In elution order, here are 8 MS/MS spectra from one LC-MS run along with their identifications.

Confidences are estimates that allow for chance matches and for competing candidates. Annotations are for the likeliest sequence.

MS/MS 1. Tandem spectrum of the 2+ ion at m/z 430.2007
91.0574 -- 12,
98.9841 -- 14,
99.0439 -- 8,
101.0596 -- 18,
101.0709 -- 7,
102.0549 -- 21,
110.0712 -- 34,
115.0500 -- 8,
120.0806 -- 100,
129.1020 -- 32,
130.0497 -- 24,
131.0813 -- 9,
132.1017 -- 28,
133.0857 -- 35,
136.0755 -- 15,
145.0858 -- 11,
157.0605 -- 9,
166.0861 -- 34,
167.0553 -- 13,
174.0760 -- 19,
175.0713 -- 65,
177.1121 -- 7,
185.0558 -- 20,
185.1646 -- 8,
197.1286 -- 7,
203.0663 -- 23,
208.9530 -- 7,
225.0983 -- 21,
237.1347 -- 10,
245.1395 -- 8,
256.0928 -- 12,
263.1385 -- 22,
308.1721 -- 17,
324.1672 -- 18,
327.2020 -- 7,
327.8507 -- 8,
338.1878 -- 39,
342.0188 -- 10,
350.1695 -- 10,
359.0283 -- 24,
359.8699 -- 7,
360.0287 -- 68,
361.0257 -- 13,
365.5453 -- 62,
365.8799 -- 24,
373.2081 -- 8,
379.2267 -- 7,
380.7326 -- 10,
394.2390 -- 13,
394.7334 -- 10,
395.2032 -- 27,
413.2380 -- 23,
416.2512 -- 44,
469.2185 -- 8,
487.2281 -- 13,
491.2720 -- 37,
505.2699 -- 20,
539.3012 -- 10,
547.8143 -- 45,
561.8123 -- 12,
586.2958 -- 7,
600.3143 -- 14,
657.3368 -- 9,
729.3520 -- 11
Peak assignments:
y1 +F 166.0861
y2 +P 263.1385
y3 +S 350.1695
y4 +H 487.2281
y5 +V 586.2958
y6 +A 657.3368
b2 +DS 203.0663
y4-H2O 469.2185
b2-H2O 185.0558
b3-H2O 256.0928
a2 175.0713
AVH internal 308.1721
VHS internal 324.1672
SAVH internal 395.2032
imm H 110.0712
imm F 120.0806
Suggested sequence: DSAVHSPF
Estimated confidence: secure, 99%
Mods: none | Share of listed intensity explained: 32%

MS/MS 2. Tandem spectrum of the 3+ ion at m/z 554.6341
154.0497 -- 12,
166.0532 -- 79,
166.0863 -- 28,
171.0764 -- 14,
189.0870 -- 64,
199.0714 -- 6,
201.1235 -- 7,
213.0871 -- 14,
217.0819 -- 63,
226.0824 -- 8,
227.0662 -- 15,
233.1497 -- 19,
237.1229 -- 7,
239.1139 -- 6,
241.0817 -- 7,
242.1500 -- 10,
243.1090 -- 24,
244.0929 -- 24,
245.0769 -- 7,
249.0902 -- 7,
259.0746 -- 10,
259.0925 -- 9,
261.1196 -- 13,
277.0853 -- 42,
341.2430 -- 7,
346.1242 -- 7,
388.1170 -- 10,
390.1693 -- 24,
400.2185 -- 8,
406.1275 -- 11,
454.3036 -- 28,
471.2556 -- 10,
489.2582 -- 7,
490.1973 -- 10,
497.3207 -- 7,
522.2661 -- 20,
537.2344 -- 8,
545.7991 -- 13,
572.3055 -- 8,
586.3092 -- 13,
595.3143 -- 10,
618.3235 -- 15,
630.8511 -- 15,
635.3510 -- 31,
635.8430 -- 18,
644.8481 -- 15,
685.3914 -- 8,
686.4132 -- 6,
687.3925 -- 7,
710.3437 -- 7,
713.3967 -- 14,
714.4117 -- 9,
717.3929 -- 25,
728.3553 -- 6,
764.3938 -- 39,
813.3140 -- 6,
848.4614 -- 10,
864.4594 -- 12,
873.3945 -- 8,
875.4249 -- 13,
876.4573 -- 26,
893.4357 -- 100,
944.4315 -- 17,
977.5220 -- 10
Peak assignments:
y2 +QN 261.1196
b4 400.2185
b5 +A 471.2556
b6 +F 618.3235
b7 +V 717.3929
b11²⁺ 595.3143
b12²⁺ +V 644.8481
y2-H2O 243.1090
y2-NH3 244.0929
b11-H2O²⁺ 586.3092
b12-H2O²⁺ 635.8430
Suggested sequence: KGDVAFVKDQTVIQN
Estimated confidence: probable, 90%
Mods: none | Share of listed intensity explained: 16%
Probable co-eluting peptide: SEEEIREAF (2+), giving y1 166.0863, b2 217.0819, y2 237.1229, b3 346.1242, y4 522.2661, y5 635.3510, y6 764.3938, b7 873.3945, y7 893.4357, b8 944.4315

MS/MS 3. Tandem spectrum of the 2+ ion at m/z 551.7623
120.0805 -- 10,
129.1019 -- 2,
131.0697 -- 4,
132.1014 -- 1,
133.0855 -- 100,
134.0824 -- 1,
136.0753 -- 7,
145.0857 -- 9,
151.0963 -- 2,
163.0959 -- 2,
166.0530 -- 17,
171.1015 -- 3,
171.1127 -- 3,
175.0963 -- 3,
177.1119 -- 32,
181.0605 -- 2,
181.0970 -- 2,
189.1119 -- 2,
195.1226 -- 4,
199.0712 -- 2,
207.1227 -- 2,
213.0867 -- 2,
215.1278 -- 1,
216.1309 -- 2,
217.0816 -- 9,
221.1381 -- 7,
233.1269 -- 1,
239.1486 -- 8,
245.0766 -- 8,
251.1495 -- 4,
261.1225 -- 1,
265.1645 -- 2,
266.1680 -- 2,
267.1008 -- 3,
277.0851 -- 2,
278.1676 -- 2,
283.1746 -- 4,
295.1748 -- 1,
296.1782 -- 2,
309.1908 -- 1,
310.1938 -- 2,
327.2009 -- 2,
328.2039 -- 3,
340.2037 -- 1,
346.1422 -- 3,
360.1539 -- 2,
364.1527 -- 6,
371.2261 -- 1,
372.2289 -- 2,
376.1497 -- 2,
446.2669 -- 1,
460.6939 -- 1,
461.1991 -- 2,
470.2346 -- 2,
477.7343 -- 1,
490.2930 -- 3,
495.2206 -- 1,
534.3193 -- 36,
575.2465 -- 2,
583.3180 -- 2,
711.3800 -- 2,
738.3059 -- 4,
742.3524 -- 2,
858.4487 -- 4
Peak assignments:
y4 470.2346
y5 +L 583.3180
y6 +Q 711.3800
y7 +F 858.4487
b2 +DE 245.0766
a2 217.0816
a3 364.1527
imm F 120.0805
Suggested sequence: DEFQLHTNV
Estimated confidence: probable, 90%
Mods: none | Share of listed intensity explained: 12%

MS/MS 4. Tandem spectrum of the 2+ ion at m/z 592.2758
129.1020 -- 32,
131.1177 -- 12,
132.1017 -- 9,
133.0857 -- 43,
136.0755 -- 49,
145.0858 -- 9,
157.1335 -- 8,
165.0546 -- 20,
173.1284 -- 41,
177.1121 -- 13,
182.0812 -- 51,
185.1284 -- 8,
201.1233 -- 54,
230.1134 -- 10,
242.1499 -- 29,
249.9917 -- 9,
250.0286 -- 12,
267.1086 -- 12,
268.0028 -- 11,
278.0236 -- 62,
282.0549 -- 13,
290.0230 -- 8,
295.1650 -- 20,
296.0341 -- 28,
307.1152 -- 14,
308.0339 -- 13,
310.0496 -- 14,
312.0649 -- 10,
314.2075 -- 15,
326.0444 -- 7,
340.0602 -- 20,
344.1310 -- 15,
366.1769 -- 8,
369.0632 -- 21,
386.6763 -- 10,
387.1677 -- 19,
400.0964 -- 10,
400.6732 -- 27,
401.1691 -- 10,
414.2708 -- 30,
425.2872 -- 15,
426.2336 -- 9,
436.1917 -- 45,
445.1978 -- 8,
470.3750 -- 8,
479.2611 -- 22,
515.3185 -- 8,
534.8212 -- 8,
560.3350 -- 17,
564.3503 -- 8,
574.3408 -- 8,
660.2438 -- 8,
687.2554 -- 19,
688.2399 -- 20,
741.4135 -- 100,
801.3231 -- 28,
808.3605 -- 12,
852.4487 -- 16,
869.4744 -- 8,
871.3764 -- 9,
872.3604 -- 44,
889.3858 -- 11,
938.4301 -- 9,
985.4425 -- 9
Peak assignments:
y1 +Y 182.0812
y2 +L 295.1650
b7 889.3858
b7²⁺ 445.1978
b5-H2O 687.2554
b5-NH3 688.2399
b5-H2O²⁺ 344.1310
b6-NH3 801.3231
b6-H2O²⁺ 400.6732
b6-NH3²⁺ 401.1691
b7-H2O 871.3764
b7-NH3 872.3604
b7-H2O²⁺ 436.1917
b8-NH3 985.4425
a2 230.1134
imm Y 136.0755
Suggested sequence: QEYM(+15.99)HLALY
Estimated confidence: probable, 90%
Mods: oxidation on M4 | Share of listed intensity explained: 30%

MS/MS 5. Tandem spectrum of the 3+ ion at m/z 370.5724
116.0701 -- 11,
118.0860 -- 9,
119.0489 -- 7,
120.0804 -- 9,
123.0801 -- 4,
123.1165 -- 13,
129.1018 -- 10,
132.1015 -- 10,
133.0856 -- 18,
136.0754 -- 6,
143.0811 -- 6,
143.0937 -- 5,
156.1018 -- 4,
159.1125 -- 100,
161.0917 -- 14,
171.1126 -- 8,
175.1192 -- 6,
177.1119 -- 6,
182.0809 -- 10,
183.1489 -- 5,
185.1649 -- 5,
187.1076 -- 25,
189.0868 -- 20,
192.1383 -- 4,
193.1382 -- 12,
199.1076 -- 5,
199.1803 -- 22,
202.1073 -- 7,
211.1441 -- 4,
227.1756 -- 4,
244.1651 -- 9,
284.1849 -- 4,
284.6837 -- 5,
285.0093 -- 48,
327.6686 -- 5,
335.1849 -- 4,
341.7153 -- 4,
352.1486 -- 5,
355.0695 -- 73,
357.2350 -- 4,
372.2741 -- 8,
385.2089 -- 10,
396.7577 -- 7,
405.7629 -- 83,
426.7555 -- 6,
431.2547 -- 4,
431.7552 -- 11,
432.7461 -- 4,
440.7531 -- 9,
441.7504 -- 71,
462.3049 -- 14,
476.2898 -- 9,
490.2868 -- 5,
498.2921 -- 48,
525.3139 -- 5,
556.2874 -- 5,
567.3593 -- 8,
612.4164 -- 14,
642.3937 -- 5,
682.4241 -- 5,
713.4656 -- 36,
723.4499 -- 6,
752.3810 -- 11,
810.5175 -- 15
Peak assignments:
y2 +PK 244.1651
y5 +IRV 612.4164
y6 +T 713.4656
y6²⁺ 357.2350
y7 +P 810.5175
y7²⁺ 405.7629
y8²⁺ +L 462.3049
b2 +SV 187.1076
b5 +LPT 498.2921
y1-H2O 129.1018
y7-H2O²⁺ 396.7577
a2 159.1125
PTIRV internal 567.3593
Suggested sequence: SVLPTIRVPK
Estimated confidence: secure, 99%
Mods: none | Share of listed intensity explained: 40%

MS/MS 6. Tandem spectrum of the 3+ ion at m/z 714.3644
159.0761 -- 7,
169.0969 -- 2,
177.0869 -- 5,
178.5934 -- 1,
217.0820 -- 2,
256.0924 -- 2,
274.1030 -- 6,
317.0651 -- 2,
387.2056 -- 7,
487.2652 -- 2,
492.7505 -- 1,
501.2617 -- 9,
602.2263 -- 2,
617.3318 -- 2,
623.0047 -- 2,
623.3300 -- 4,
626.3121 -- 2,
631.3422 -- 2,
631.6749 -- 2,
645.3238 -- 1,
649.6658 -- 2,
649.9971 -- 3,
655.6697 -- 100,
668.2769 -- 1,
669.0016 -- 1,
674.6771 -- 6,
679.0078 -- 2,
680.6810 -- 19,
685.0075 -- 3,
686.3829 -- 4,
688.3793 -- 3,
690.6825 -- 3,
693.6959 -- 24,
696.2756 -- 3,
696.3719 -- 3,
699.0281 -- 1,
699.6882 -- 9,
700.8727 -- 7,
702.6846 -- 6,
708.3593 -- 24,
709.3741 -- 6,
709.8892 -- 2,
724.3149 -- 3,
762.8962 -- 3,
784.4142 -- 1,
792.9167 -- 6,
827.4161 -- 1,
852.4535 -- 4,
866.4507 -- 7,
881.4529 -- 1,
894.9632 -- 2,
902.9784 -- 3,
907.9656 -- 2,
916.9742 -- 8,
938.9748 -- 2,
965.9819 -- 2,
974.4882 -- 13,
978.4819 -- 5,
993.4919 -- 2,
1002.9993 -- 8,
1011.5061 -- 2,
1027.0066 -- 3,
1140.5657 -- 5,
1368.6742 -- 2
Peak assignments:
y2 +GT 177.0869
y7 724.3149
y9 +LR 993.4919
y10 +F 1140.5657
y12 +VE 1368.6742
y13²⁺ +R 762.8962
y14²⁺ +E 827.4161
y17³⁺ +PYR 690.6825
b2 +AP 169.0969
b6²⁺ 387.2056
b8²⁺ +VE 501.2617
b10²⁺ +FL 631.3422
b17²⁺ 1011.5061
y2-H2O 159.0761
y3-H2O 274.1030
y16-NH3²⁺ 978.4819
y17-NH3²⁺ 1027.0066
b8-NH3²⁺ 492.7505
b11-NH3²⁺ 700.8727
b13-NH3²⁺ 792.9167
b14-NH3²⁺ 866.4507
b15-NH3²⁺ 916.9742
b16-NH3²⁺ 974.4882
b17-NH3²⁺ 1002.9993
p-H2O³⁺ 708.3593
Suggested sequence: APYRERVEFLRPSFTDGT
Estimated confidence: secure, 99%
Mods: none | Share of listed intensity explained: 37%

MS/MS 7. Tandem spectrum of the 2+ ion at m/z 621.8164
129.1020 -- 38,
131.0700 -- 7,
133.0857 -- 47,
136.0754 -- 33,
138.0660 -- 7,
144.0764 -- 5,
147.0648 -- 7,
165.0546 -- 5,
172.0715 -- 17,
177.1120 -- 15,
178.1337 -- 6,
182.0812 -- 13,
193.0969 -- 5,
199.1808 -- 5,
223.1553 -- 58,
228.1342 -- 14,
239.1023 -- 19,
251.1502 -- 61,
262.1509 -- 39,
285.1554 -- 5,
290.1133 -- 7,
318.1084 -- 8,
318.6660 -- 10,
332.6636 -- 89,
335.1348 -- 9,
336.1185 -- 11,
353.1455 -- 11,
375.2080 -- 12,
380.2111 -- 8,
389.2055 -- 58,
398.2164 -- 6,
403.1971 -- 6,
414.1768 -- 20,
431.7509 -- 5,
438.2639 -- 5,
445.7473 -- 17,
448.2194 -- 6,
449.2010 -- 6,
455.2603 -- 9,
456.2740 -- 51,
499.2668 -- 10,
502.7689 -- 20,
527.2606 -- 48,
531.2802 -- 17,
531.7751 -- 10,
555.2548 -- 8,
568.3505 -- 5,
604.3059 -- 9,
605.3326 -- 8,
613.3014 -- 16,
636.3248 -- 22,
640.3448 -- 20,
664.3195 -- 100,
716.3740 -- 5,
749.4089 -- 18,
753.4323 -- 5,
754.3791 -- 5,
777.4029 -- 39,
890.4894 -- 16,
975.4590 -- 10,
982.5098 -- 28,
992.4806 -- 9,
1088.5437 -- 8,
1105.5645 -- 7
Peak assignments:
y1 +Y 182.0812
y2 +G 239.1023
y3 +N 353.1455
y6 +HIL 716.3740
y8 +FE 992.4806
y9 +L 1105.5645
b2 +HL 251.1502
b3 +F 398.2164
b4 +E 527.2606
b5 +H 664.3195
b5²⁺ 332.6636
b6 +I 777.4029
b6²⁺ 389.2055
b7 +L 890.4894
b7²⁺ 445.7473
b8²⁺ +N 502.7689
b9²⁺ +G 531.2802
y3-H2O 335.1348
y3-NH3 336.1185
y4-H2O 448.2194
y4-NH3 449.2010
y8-NH3 975.4590
y9-NH3 1088.5437
b3-H2O 380.2111
a2 223.1553
a4 499.2668
a5 636.3248
a6 749.4089
p-NH3²⁺ 613.3014
NG-CO internal 144.0764
NG internal 172.0715
LN internal 228.1342
LNG internal 285.1554
FEH internal 414.1768
imm Y 136.0754
Suggested sequence: HLFEHILNGY
Estimated confidence: secure, 99%
Mods: none | Share of listed intensity explained: 67%

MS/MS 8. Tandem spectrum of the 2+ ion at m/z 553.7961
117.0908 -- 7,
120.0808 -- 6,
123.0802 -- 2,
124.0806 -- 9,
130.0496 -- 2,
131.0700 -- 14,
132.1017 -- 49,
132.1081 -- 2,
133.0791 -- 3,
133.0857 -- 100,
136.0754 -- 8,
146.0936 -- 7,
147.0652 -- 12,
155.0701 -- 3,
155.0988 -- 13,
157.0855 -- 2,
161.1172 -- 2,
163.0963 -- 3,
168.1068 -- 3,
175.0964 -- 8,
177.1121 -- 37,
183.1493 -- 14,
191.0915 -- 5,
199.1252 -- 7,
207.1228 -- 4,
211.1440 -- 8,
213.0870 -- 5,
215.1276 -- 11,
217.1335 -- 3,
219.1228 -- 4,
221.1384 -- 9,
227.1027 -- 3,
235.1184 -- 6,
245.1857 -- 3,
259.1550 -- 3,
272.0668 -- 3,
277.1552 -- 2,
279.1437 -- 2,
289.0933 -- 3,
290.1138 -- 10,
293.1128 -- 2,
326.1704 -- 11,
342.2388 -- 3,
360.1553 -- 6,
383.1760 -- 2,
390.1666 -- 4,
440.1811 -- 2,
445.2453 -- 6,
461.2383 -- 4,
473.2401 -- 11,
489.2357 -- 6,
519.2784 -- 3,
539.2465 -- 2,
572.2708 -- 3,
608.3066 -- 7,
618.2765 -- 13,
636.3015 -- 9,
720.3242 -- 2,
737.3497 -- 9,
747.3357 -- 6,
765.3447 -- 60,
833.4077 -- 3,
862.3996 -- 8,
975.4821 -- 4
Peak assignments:
y1 +L 132.1017
y2 +I 245.1857
y3 +P 342.2388
b3 +FPD 360.1553
b4 +L 473.2401
b5 +Y 636.3015
b6 +E 765.3447
b7 +P 862.3996
b8 +I 975.4821
b6-H2O 747.3357
a2 217.1335
a4 445.2453
a5 608.3066
a6 737.3497
PDL internal 326.1704
YEP internal 390.1666
PDLY internal 489.2357
PDLYE internal 618.2765
imm F 120.0808
imm Y 136.0754
Suggested sequence: FPDLYEPIL
Estimated confidence: probable, 90%
Mods: none | Share of listed intensity explained: 40%

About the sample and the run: Taxon: Homo sapiens. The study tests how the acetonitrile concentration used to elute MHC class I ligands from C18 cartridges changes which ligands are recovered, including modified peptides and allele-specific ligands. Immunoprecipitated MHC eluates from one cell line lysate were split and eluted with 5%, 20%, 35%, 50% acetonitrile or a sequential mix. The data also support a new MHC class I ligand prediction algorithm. W6/32 immunoprecipitation of MHC class I from CHAPS lysates, TFA elution, split onto C18 Sep-Pak with 5/20/35/50% ACN or sequential elution, C18 desalting; nanoLC (EASY-nLC 1200, C18-AQ, 44 min) on Orbitrap Exploris 480 / Q Exactive, DDA. Experimental condition: strain: LP-1; material: cell line MHC class I immunopeptides; extract: 35% acetonitrile C18 elution. No enzymatic digestion preceded the measurement of these peptides. Fragmentation by HCD.